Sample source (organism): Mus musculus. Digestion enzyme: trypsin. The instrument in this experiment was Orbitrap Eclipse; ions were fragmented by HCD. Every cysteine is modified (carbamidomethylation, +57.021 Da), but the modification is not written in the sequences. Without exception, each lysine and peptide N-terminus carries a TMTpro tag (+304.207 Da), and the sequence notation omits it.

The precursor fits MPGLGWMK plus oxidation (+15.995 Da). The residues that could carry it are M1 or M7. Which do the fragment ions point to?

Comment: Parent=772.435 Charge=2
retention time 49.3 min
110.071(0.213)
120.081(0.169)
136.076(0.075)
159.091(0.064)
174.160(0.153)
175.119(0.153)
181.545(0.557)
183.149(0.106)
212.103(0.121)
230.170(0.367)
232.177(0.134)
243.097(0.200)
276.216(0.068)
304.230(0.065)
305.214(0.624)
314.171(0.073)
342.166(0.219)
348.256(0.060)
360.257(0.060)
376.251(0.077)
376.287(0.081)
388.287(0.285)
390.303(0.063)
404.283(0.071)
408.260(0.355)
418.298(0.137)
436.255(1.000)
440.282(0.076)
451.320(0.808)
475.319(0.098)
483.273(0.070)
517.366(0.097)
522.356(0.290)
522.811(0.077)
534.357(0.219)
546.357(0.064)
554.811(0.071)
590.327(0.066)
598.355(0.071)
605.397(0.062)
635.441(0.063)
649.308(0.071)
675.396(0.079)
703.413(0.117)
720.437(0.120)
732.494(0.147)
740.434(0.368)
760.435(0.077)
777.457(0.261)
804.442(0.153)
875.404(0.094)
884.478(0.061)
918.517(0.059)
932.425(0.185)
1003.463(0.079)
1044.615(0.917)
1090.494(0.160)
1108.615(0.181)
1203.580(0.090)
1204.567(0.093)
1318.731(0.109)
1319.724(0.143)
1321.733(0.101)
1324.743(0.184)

Position of the modification: M7. Written out: MPGLGWM[+15.9949]K. The modification must be on M7, not on M1, to fit b1 at 436.255, b4 at 703.413 and y7 at 1108.615.

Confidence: confident
Ions assigned:
b1	436.255
y7-CH4SO	1044.615
y1	451.320
tag ion	305.214
p-CH4SO++	740.434
a1	408.260
y4-CH4SO	777.457
y2-CH4SO	534.357
y7	1108.615
y3-CH4SO	720.437
b4	703.413
b5	760.435
y7-CH4SO++	522.811
y7++	554.811
y2	598.355
b3	590.327
Imm-W	159.091